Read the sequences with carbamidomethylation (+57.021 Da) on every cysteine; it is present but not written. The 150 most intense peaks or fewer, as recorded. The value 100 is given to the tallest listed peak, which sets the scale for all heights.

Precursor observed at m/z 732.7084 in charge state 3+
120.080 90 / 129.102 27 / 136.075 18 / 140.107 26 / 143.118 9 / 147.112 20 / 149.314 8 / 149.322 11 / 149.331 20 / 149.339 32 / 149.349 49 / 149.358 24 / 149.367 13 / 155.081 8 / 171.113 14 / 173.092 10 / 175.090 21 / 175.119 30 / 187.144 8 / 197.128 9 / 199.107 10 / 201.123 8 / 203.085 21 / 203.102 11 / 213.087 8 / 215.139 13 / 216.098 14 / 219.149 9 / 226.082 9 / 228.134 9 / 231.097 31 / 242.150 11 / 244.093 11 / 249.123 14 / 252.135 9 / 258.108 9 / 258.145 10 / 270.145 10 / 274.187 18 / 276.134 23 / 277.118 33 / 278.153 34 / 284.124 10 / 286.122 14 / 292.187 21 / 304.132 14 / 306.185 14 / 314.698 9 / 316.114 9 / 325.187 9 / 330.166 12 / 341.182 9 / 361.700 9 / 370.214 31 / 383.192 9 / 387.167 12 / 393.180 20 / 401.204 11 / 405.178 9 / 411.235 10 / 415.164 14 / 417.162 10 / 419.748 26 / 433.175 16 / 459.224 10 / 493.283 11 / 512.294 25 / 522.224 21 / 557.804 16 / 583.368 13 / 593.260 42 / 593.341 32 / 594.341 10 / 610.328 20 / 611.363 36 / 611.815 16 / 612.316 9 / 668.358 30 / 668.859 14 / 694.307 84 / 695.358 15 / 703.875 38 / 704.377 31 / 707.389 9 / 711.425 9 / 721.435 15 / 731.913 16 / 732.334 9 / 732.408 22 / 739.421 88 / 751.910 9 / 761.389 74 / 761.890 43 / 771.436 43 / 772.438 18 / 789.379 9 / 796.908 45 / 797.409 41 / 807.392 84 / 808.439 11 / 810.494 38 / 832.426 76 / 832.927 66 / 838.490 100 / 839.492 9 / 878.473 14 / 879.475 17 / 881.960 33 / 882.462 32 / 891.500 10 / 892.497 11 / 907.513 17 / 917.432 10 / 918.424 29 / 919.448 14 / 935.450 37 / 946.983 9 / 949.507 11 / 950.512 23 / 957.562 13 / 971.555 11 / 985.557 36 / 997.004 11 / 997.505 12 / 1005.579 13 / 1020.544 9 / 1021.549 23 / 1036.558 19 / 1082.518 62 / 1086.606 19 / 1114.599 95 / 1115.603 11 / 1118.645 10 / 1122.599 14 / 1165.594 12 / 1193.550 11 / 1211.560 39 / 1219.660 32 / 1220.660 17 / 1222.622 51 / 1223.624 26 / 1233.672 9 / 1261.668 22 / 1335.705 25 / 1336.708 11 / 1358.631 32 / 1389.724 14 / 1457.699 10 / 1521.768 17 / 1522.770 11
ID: IRQNVQVFEFQLTAEDMK
Conf.: 0.99
Molecular formula: C97H154N26O30S; Intensity explained: 45%; Species: Homo sapiens; Neutral mass: 2195.103 Da; Residues whose order the peaks leave open: I1-N4
Ions assigned:
m/z 147.112: y1
m/z 278.153: y2
m/z 393.180: y3
m/z 522.224: y4
m/z 593.260: y5
m/z 694.307: y6
m/z 807.392: y7
m/z 935.450: y8
m/z 1082.518: y9
m/z 1211.560: y10
m/z 1358.631: y11
m/z 1457.699: y12
m/z 512.294: b4
m/z 611.363: b5
m/z 306.185: b5(2+)
m/z 739.421: b6
m/z 370.214: b6(2+)
m/z 838.490: b7
m/z 419.748: b7(2+)
m/z 985.557: b8
m/z 493.283: b8(2+)
m/z 1114.599: b9
m/z 557.804: b9(2+)
m/z 1261.668: b10
m/z 1389.724: b11
m/z 751.910: b12(2+)
m/z 129.102: y1-18
m/z 789.379: y7-18
m/z 917.432: y8-18
m/z 918.424: y8-17
m/z 459.224: y8-18(2+)
m/z 1193.550: y10-18
m/z 361.700: b6-17(2+)
m/z 411.235: b7-17(2+)
m/z 583.368: a5
m/z 711.425: a6
m/z 810.494: a7
m/z 957.562: a8
m/z 1086.606: a9
m/z 1233.672: a10
m/z 155.081: internal TA-18
m/z 173.092: internal TA
m/z 187.144: internal LT-28
m/z 197.128: internal LT-18
m/z 215.139: internal LT
m/z 228.134: internal VQ
m/z 242.150: internal QL
m/z 249.123: internal FE-28
m/z 276.134: internal FQ
m/z 277.118: internal FE
m/z 316.114: internal AED
m/z 387.167: internal EFQ-18
m/z 405.178: internal EFQ
m/z 417.162: internal TAED
m/z 120.080: F immonium
m/z 839.492: b7 isotope
m/z 1115.603: b9 isotope
Another precursor seems to contribute: MATEVAADALGEEWKGYVVR [z=3] - y1 175.119, b2 203.085, y2 274.187, b3 304.132, b4 433.175, y5 593.341, y6 721.435, y7 907.513, y8 1036.558, y9 1165.594, y10 1222.622, y11 1335.705, y13 1521.768

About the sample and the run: Species listed for the study: Escherichia coli and Homo sapiens. Conditions of this sample: strain: A549; material: cells; treatment: 4% formaldehyde fixation; dose: 1 mM labeling reagent; time: 30 min labeling; medium: Ham's F-12K with 10% FBS. Enzymatic digestion was performed using trypsin. How were the spectra acquired? On Orbitrap Eclipse, using HCD.